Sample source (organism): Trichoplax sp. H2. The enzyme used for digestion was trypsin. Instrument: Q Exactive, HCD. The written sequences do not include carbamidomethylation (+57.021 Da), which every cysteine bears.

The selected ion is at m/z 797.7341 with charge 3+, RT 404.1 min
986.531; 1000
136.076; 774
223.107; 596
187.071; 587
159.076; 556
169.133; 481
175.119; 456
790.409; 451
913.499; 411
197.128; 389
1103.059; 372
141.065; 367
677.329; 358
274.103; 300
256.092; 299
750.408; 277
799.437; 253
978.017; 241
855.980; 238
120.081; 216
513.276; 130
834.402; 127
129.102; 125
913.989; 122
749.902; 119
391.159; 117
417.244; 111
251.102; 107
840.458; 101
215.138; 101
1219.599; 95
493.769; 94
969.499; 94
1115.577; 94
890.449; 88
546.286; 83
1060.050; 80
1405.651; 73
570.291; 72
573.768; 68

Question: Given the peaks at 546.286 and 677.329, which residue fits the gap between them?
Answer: The residue mass of methionine (M) is 131.040, which matches the gap of 131.043.

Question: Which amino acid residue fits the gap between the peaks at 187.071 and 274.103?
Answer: Spacing 87.032 -> serine (S), residue mass 87.032.

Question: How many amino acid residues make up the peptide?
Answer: It contains 20 residues.

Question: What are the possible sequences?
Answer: GESYEDLVNRLEPVIMELER
Estimated probability: 0.99

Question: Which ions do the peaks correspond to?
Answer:
mz,ion
175.119,y1 +R
417.244,y3 +LE
546.286,y4 +E
677.329,y5 +M
790.409,y6 +I
986.531,y8 +PV
493.769,y8++
1115.577,y9 +E
749.902,y12++ +NRL
799.437,y13++ +V
855.980,y14++ +L
913.499,y15++ +D
978.017,y16++ +E
1103.059,y18++ +SY
187.071,b2 +GE
274.103,b3 +S
1405.651,b12
969.499,y8-NH3
256.092,b3-H2O
159.076,a2
169.133,internal-PV-CO
197.128,internal-PV
223.107,internal-SY-CO
251.102,internal-SY
513.276,internal-NRLE
570.291,internal-PVIME
136.076,immonium Y